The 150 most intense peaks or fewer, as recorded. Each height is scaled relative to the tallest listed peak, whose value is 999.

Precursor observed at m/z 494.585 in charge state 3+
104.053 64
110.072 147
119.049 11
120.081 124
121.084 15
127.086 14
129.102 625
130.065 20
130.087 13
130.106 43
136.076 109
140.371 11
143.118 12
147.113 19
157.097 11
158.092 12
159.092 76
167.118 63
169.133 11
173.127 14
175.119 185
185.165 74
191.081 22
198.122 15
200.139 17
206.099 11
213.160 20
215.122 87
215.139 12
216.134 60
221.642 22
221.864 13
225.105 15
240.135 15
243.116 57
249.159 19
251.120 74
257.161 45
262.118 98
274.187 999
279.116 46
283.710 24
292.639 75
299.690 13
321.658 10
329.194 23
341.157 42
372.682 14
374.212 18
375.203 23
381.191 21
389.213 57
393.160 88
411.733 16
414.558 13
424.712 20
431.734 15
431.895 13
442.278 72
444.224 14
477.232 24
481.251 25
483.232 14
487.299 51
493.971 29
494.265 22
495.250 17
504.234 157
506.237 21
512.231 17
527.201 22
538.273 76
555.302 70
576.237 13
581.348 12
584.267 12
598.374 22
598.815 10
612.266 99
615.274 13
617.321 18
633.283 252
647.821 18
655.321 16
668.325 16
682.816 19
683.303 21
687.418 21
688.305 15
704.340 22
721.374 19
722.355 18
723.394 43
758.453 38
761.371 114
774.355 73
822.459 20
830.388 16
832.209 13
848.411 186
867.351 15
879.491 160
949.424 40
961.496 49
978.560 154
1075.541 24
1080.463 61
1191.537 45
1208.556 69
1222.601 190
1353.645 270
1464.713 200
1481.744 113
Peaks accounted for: 175.119 -> y1, 274.187 -> y2, 389.213 -> y3, 504.234 -> y4, 633.283 -> y5, 761.371 -> y6, 381.191 -> y6(2+), 848.411 -> y7, 424.712 -> y7(2+), 961.496 -> y8, 481.251 -> y8(2+), 1075.541 -> y9, 538.273 -> y9(2+), 1222.601 -> y10, 1353.645 -> y11, 721.374 -> b6, 1208.556 -> b10, 158.092 -> y1-NH3, 257.161 -> y2-NH3, 615.274 -> y5-H2O, 372.682 -> y6-NH3(2+), 830.388 -> y7-H2O, 668.325 -> y11-H2O(2+), 243.116 -> b2-NH3, 617.321 -> b5-NH3, 704.340 -> b6-NH3, 1191.537 -> b10-NH3, 1481.744 -> parent, 198.122 -> internal SK-H2O, 216.134 -> internal SK, 251.120 -> internal MF-CO, 262.118 -> internal FN, 279.116 -> internal MF, 375.203 -> internal FNL, 393.160 -> internal MFN, 104.053 -> immonium M, 120.081 -> immonium F, 121.084 -> immonium F M+1
Call: KMFNLSKEDDVR (firm)
Theoretical neutral mass: 1480.7344 Da
Matched intensity: 53%
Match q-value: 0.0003
Protein's organism: Nematostella vectensis
Observed mass: 1480.733 Da
Residues the ladder does not order: none

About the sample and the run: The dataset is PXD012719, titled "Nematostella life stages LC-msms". The sample under study is from Nematostella vectensis. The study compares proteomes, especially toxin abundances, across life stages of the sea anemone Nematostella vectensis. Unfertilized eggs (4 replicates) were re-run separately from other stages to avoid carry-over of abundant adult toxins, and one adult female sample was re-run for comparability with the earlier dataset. Digested with trypsin. The instrument in this experiment was Q Exactive. Multiply charged fragments may be listed at their singly charged m/z, since the data were charge-deconvoluted.